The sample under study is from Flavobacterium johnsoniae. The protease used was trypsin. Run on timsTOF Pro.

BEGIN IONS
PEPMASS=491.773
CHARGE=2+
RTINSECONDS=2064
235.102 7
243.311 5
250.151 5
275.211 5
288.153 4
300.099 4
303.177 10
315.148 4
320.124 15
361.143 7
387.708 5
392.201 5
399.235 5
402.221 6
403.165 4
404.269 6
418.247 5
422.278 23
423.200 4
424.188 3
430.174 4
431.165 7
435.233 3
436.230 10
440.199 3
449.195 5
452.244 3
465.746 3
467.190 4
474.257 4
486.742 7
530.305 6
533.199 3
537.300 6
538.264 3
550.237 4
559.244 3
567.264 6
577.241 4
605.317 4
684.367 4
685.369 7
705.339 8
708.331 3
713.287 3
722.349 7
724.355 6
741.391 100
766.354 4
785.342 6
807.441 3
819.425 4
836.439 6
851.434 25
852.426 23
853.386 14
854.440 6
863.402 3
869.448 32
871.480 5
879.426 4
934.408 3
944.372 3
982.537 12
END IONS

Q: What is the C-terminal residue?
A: It is lysine (K).

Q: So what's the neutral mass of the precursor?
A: The neutral mass is 981.531 Da, from (m/z − 1.00728) × 2.

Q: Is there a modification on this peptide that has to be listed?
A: No, nothing to report.

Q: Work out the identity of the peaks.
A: y2 = 275.21, y3 = 422.28, y4 = 537.30, y5 = 684.37, y6 = 741.39, y7 = 869.45, y7(2+) = 435.23, b6 = 708.33, b7 = 836.44, y6-NH3 = 724.36, y7-H2O = 851.43, y7-NH3 = 852.43, precursor = 982.54, internal GFD = 320.12, internal GFDF = 467.19, internal FDFK = 538.26

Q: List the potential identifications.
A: IQGFDFKK
Estimated confidence: 99%
Other candidates: nothing close

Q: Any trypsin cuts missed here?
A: Number missed: 1, directly after K7.

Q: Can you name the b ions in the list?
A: b6 and b7.

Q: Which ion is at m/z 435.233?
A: The signal at m/z 435.233 corresponds to y7(2+), namely the last 7 residues (QGFDFKK), charge 2+.

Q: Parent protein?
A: Chalcone isomerase-like (SAMN05444388_103442, A0A1M7D2B4), residues 161 to 168; the same sequence is also encoded elsewhere (other genes: 1).